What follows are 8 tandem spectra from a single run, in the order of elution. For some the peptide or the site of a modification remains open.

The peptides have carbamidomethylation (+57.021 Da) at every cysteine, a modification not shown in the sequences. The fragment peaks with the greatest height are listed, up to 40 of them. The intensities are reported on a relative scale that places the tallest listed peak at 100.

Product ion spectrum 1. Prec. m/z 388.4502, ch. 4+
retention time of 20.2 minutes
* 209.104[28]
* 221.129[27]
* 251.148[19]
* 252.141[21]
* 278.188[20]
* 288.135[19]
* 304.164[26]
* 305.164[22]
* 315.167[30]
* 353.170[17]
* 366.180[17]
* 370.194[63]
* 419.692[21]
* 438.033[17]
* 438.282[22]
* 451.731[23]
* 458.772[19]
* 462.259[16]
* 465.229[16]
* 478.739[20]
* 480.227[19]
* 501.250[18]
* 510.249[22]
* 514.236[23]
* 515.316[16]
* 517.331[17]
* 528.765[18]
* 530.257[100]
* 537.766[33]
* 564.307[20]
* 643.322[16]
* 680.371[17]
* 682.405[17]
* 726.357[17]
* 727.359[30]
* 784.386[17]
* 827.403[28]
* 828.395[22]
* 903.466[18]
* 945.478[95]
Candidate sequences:
1. AHLHFTTGRPEER: highly likely
Explained intensity: 32%
Precursor neutral mass: 1549.772 Da
Ions assigned:
* 209.104[28] [b2]
* 221.129[27] [?]
* 251.148[19] [?]
* 252.141[21] [?]
* 278.188[20] [?]
* 288.135[19] [?]
* 304.164[26] [y2]
* 305.164[22] [?]
* 315.167[30] [?]
* 353.170[17] [?]
* 366.180[17] [?]
* 370.194[63] [?]
* 419.692[21] [?]
* 438.033[17] [?]
* 438.282[22] [?]
* 451.731[23] [?]
* 458.772[19] [?]
* 462.259[16] [?]
* 465.229[16] [?]
* 478.739[20] [?]
* 480.227[19] [?]
* 501.250[18] [?]
* 510.249[22] [?]
* 514.236[23] [?]
* 515.316[16] [?]
* 517.331[17] [?]
* 528.765[18] [?]
* 530.257[100] [y4]
* 537.766[33] [y9-18^2]
* 564.307[20] [?]
* 643.322[16] [?]
* 680.371[17] [?]
* 682.405[17] [?]
* 726.357[17] [y6-17]
* 727.359[30] [?]
* 784.386[17] [?]
* 827.403[28] [y7-17]
* 828.395[22] [?]
* 903.466[18] [?]
* 945.478[95] [y8]

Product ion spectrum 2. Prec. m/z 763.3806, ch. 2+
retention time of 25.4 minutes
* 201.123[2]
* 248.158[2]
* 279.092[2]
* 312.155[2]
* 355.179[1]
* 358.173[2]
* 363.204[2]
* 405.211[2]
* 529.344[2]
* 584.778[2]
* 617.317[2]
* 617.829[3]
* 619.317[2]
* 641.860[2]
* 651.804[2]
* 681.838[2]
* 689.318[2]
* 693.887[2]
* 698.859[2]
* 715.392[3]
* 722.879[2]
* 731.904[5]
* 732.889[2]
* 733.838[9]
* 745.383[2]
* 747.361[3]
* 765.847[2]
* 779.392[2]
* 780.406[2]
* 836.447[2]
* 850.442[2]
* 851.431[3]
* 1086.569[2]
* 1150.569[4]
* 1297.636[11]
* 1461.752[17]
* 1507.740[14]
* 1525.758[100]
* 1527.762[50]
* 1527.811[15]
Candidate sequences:
1. EVFGDKAPM[+15.9949]ISSTK: highly likely
Explained intensity: 11%
Precursor neutral mass: 1524.747 Da
Ions assigned:
* 201.123[2] [a2]
* 248.158[2] [y2]
* 279.092[2] [?]
* 312.155[2] [?]
* 355.179[1] [?]
* 358.173[2] [b3-18]
* 363.204[2] [?]
* 405.211[2] [?]
* 529.344[2] [?]
* 584.778[2] [?]
* 617.317[2] [?]
* 617.829[3] [?]
* 619.317[2] [?]
* 641.860[2] [?]
* 651.804[2] [?]
* 681.838[2] [?]
* 689.318[2] [?]
* 693.887[2] [?]
* 698.859[2] [y13^2]
* 715.392[3] [y7-64]
* 722.879[2] [?]
* 731.904[5] [?]
* 732.889[2] [?]
* 733.838[9] [?]
* 745.383[2] [?]
* 747.361[3] [b7]
* 765.847[2] [?]
* 779.392[2] [y7]
* 780.406[2] [?]
* 836.447[2] [?]
* 850.442[2] [?]
* 851.431[3] [?]
* 1086.569[2] [y11-64]
* 1150.569[4] [y11]
* 1297.636[11] [y12]
* 1461.752[17] [?]
* 1507.740[14] [?]
* 1525.758[100] [?]
* 1527.762[50] [?]
* 1527.811[15] [?]

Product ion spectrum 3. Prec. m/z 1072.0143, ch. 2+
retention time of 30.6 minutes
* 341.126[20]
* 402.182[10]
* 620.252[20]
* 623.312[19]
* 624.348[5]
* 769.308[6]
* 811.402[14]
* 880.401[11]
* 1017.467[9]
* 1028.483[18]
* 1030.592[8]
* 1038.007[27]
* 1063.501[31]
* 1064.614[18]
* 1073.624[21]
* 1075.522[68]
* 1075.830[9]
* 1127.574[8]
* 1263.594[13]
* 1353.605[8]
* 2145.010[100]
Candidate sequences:
1. AMGCTVFIHAETSNAIHGAR: about even
Precursor neutral mass: 2142.014 Da
Ions assigned:
* 341.126[20] [?]
* 402.182[10] [?]
* 620.252[20] [b6]
* 623.312[19] [y12-18^2]
* 624.348[5] [y6]
* 769.308[6] [?]
* 811.402[14] [?]
* 880.401[11] [b8]
* 1017.467[9] [b9]
* 1028.483[18] [?]
* 1030.592[8] [?]
* 1038.007[27] [?]
* 1063.501[31] [precursor-17^2]
* 1064.614[18] [?]
* 1073.624[21] [?]
* 1075.522[68] [?]
* 1075.830[9] [?]
* 1127.574[8] [?]
* 1263.594[13] [y12]
* 1353.605[8] [?]
* 2145.010[100] [?]

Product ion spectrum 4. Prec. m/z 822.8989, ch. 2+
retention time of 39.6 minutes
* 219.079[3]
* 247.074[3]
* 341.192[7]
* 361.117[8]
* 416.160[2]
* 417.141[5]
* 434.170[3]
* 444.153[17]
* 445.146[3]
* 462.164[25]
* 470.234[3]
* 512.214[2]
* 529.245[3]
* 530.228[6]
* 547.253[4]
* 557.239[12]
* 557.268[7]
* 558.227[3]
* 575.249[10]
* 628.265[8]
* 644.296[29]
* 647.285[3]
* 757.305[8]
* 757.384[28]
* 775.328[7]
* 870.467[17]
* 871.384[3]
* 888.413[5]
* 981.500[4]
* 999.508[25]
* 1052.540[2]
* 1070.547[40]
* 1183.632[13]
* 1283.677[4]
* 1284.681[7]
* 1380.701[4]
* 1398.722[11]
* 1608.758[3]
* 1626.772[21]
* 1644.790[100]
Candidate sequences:
1. DMNTLAEILSSEHGK: almost certain
Explained intensity: 86%
Precursor neutral mass: 1643.783 Da
Ions assigned:
* 219.079[3] [a2]
* 247.074[3] [b2]
* 341.192[7] [y3]
* 361.117[8] [b3]
* 416.160[2] [?]
* 417.141[5] [?]
* 434.170[3] [a4]
* 444.153[17] [b4-18]
* 445.146[3] [?]
* 462.164[25] [b4]
* 470.234[3] [y4]
* 512.214[2] [?]
* 529.245[3] [?]
* 530.228[6] [?]
* 547.253[4] [a5]
* 557.239[12] [b5-18]
* 557.268[7] [y5]
* 558.227[3] [b5-17]
* 575.249[10] [b5]
* 628.265[8] [?]
* 644.296[29] [y6]
* 647.285[3] [?]
* 757.305[8] [?]
* 757.384[28] [y7]
* 775.328[7] [b7]
* 870.467[17] [y8]
* 871.384[3] [b8-17]
* 888.413[5] [b8]
* 981.500[4] [y9-18]
* 999.508[25] [y9]
* 1052.540[2] [y10-18]
* 1070.547[40] [y10]
* 1183.632[13] [y11]
* 1283.677[4] [?]
* 1284.681[7] [y12]
* 1380.701[4] [y13-18]
* 1398.722[11] [y13]
* 1608.758[3] [?]
* 1626.772[21] [?]
* 1644.790[100] [precursor]

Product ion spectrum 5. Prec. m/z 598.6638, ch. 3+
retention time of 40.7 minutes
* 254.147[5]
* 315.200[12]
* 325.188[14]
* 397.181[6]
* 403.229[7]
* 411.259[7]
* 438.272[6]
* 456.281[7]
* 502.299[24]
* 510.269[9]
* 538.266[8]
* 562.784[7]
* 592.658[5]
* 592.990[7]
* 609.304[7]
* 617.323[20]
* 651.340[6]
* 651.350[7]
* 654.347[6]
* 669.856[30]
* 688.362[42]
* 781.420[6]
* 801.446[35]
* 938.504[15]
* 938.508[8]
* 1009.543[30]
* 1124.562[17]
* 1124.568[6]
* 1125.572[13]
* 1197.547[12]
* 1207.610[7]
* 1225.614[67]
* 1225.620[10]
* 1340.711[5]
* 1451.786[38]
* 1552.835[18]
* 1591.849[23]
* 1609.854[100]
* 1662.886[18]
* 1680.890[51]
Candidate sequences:
1. LAGTLITDAHLADVLDR: almost certain
Explained intensity: 72%
Precursor neutral mass: 1792.970 Da
Ions assigned:
* 254.147[5] [?]
* 315.200[12] [?]
* 325.188[14] [b4-18]
* 397.181[6] [?]
* 403.229[7] [y3]
* 411.259[7] [?]
* 438.272[6] [b5-18]
* 456.281[7] [b5]
* 502.299[24] [y4]
* 510.269[9] [?]
* 538.266[8] [?]
* 562.784[7] [y10^2]
* 592.658[5] [precursor-18^3]
* 592.990[7] [precursor-17^3]
* 609.304[7] [?]
* 617.323[20] [y5]
* 651.340[6] [?]
* 651.350[7] [?]
* 654.347[6] [?]
* 669.856[30] [y12^2]
* 688.362[42] [y6]
* 781.420[6] [?]
* 801.446[35] [y7]
* 938.504[15] [y8]
* 938.508[8] [?]
* 1009.543[30] [y9]
* 1124.562[17] [?]
* 1124.568[6] [y10]
* 1125.572[13] [?]
* 1197.547[12] [?]
* 1207.610[7] [y11-18]
* 1225.614[67] [?]
* 1225.620[10] [y11]
* 1340.711[5] [?]
* 1451.786[38] [y13]
* 1552.835[18] [y14]
* 1591.849[23] [y15-18]
* 1609.854[100] [y15]
* 1662.886[18] [y16-18]
* 1680.890[51] [y16]

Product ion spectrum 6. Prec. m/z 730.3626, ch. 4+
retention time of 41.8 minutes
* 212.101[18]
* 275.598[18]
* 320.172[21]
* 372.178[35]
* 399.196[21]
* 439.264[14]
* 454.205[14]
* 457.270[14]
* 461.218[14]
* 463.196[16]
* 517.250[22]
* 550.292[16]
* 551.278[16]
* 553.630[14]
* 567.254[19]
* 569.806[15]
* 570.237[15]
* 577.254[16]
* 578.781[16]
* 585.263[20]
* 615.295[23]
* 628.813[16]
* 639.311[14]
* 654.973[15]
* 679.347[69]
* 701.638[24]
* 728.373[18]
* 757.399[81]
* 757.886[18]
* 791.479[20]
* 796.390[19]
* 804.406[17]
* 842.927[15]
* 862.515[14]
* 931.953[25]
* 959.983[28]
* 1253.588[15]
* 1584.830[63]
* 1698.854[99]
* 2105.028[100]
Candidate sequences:
1. EELLTEVWGYNAGVTTHTLETHVYR: highly likely
Explained intensity: 52%
Precursor neutral mass: 2917.421 Da
Ions assigned:
* 212.101[18] [?]
* 275.598[18] [?]
* 320.172[21] [y2-18]
* 372.178[35] [b3]
* 399.196[21] [?]
* 439.264[14] [?]
* 454.205[14] [?]
* 457.270[14] [internal ELLT]
* 461.218[14] [?]
* 463.196[16] [?]
* 517.250[22] [?]
* 550.292[16] [?]
* 551.278[16] [?]
* 553.630[14] [?]
* 567.254[19] [?]
* 569.806[15] [?]
* 570.237[15] [?]
* 577.254[16] [?]
* 578.781[16] [?]
* 585.263[20] [?]
* 615.295[23] [?]
* 628.813[16] [y10^2]
* 639.311[14] [?]
* 654.973[15] [?]
* 679.347[69] [y11^2]
* 701.638[24] [?]
* 728.373[18] [?]
* 757.399[81] [y13^2]
* 757.886[18] [?]
* 791.479[20] [?]
* 796.390[19] [?]
* 804.406[17] [y6]
* 842.927[15] [?]
* 862.515[14] [?]
* 931.953[25] [?]
* 959.983[28] [y17^2]
* 1253.588[15] [?]
* 1584.830[63] [y14]
* 1698.854[99] [y15]
* 2105.028[100] [y18]

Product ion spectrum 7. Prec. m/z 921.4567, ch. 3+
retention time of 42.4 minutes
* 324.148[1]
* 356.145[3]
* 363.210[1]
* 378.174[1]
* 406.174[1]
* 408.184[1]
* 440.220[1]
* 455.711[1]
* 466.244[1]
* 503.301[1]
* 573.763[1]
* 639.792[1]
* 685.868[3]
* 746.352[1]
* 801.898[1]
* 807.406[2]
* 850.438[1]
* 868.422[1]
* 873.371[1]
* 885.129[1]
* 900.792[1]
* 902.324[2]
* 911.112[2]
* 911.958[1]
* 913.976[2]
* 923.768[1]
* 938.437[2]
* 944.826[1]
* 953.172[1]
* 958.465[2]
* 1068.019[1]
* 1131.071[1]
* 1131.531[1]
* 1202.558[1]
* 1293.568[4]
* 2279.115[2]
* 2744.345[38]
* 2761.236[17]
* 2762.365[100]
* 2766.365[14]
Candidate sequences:
1. QQQVHWMPEEVPLGEDLKDWAVK: highly likely
Explained intensity: 54%
Precursor neutral mass: 2761.348 Da
Ions assigned:
* 324.148[1] [?]
* 356.145[3] [?]
* 363.210[1] [?]
* 378.174[1] [?]
* 406.174[1] [?]
* 408.184[1] [?]
* 440.220[1] [?]
* 455.711[1] [?]
* 466.244[1] [b4-18]
* 503.301[1] [y4]
* 573.763[1] [b9-18^2]
* 639.792[1] [?]
* 685.868[3] [y12^2]
* 746.352[1] [?]
* 801.898[1] [b13^2]
* 807.406[2] [b6]
* 850.438[1] [?]
* 868.422[1] [?]
* 873.371[1] [?]
* 885.129[1] [?]
* 900.792[1] [?]
* 902.324[2] [?]
* 911.112[2] [?]
* 911.958[1] [?]
* 913.976[2] [?]
* 923.768[1] [?]
* 938.437[2] [b7]
* 944.826[1] [?]
* 953.172[1] [?]
* 958.465[2] [?]
* 1068.019[1] [?]
* 1131.071[1] [y19-18^2]
* 1131.531[1] [y19-17^2]
* 1202.558[1] [?]
* 1293.568[4] [b10]
* 2279.115[2] [y19]
* 2744.345[38] [?]
* 2761.236[17] [?]
* 2762.365[100] [precursor]
* 2766.365[14] [?]

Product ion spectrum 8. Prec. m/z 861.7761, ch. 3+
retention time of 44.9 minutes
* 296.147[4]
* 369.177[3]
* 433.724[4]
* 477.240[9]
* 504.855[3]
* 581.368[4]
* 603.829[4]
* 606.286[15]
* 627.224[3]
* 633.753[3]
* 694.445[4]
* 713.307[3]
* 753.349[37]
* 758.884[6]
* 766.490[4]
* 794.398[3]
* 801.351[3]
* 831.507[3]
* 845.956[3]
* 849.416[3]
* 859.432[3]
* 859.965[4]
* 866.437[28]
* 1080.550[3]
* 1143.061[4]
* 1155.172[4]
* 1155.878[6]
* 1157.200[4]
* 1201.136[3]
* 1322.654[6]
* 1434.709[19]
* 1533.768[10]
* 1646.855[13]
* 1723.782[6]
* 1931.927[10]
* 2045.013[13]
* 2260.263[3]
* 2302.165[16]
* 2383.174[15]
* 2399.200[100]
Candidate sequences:
1. LAPGSLLLLHGMADDNVIFENSTR: highly likely
Explained intensity: 62%
Precursor neutral mass: 2582.306 Da
Ions assigned:
* 296.147[4] [?]
* 369.177[3] [?]
* 433.724[4] [y7^2]
* 477.240[9] [y4]
* 504.855[3] [?]
* 581.368[4] [internal PGSLLL]
* 603.829[4] [?]
* 606.286[15] [y5]
* 627.224[3] [?]
* 633.753[3] [?]
* 694.445[4] [?]
* 713.307[3] [?]
* 753.349[37] [y6]
* 758.884[6] [?]
* 766.490[4] [?]
* 794.398[3] [?]
* 801.351[3] [?]
* 831.507[3] [?]
* 845.956[3] [?]
* 849.416[3] [y7-17]
* 859.432[3] [?]
* 859.965[4] [?]
* 866.437[28] [y7]
* 1080.550[3] [?]
* 1143.061[4] [y21-17^2]
* 1155.172[4] [?]
* 1155.878[6] [?]
* 1157.200[4] [?]
* 1201.136[3] [?]
* 1322.654[6] [?]
* 1434.709[19] [?]
* 1533.768[10] [?]
* 1646.855[13] [?]
* 1723.782[6] [?]
* 1931.927[10] [y17]
* 2045.013[13] [y18]
* 2260.263[3] [?]
* 2302.165[16] [y21]
* 2383.174[15] [?]
* 2399.200[100] [y22]

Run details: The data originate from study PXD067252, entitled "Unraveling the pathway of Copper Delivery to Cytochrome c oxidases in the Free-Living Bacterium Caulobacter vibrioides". Species: Caulobacter vibrioides NA1000. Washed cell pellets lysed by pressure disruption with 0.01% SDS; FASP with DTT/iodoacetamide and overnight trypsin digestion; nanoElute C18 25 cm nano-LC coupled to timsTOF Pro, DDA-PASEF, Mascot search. Sample details: strain: NA1000; material: whole cells. The enzyme used for digestion was trypsin. The mass spectrometer was timsTOF Pro.